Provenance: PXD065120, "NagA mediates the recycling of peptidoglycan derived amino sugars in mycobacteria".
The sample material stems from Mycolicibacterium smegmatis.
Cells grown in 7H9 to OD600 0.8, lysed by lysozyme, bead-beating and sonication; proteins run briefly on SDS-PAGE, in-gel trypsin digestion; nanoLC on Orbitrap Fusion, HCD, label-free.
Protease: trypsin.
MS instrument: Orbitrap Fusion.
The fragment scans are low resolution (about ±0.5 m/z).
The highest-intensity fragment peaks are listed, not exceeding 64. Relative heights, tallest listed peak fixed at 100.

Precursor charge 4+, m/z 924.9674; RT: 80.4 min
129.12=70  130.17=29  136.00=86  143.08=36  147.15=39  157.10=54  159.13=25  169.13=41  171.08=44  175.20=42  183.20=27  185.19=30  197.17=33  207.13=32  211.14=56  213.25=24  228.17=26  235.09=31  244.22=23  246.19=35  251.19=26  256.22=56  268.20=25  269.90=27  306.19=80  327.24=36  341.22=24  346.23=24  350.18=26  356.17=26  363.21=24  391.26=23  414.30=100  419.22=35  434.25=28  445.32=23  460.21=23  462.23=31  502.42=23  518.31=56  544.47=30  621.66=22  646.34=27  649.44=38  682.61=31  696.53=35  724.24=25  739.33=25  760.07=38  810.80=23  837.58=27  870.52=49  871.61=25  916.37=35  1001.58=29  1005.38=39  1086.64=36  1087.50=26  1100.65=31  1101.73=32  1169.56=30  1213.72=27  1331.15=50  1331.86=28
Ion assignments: 147.15 y1+ +K; 246.19 y2+ +V; 159.13 y3++ +A; 414.30 y4+ +P; 870.52 y8+; 1001.58 y9+ +M; 1100.65 y10+ +V; 1213.72 y11+ +I; 760.07 y14++ +PAH; 157.10 b2+ +GV; 256.22 b3+ +V; 327.24 b4+ +A; 646.34 b7-H2O+; 129.12 a2+ or y1-H2O+; 228.17 a3+ or y2-H2O+; 136.00 Y immonium; 871.61 y8+ isotope
Best hit: GVVAYSSGNHAQAVAYAAAAYGVPAHIVMPEETPAVK
Chance of being right: 90%
PTMs: none
Molecular formula: C166H254N44O50S
Theoretical neutral mass: 3695.8406 Da
Mass error: -0.0 ppm
Share of listed intensity explained: 33%
Cleavages seen: 12 of 36
Measured neutral mass: 3695.840 Da